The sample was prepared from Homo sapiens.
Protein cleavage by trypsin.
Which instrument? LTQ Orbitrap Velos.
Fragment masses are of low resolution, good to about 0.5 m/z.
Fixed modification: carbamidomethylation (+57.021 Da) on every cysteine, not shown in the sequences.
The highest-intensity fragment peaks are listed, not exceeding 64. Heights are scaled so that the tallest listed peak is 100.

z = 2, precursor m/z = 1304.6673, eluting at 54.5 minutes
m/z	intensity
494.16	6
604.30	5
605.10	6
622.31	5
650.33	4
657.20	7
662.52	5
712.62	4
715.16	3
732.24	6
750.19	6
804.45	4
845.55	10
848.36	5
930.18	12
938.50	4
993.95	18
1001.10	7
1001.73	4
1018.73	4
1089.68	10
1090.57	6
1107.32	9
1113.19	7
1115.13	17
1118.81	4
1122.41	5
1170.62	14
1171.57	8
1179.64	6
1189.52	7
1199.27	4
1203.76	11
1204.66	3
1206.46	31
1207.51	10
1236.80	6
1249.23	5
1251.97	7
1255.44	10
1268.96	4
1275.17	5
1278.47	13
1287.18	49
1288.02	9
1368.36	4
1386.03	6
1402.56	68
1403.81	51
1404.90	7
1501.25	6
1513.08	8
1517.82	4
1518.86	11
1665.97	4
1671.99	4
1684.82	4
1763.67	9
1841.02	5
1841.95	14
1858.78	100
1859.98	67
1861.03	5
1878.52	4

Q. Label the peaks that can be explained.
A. 494.16: b4, 604.30: b5-H2O, 605.10: b5-NH3, 622.31: b5, 715.16: y7-NH3, 750.19: b6, 845.55: y8, 930.18: y17^2 or b16-H2O^2, 993.95: y18^2, 1089.68: y10, 1090.57: y10 13C, 1115.13: y20^2, 1170.62: y21-H2O^2, 1179.64: y21^2, 1189.52: b10-NH3, 1203.76: y11, 1204.66: y11 13C, 1206.46: b10, 1207.51: b10 13C, 1402.56: y13, 1517.82: y14, 1763.67: b15, 1841.02: y17-H2O, 1841.95: y17-NH3, 1858.78: y17, 1859.98: y17 13C

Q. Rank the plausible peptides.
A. SYENQKPPFDAKNPFLAAVTTNR
Confidence: confident

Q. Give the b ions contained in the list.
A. b4, b5, b6, b10 and b15.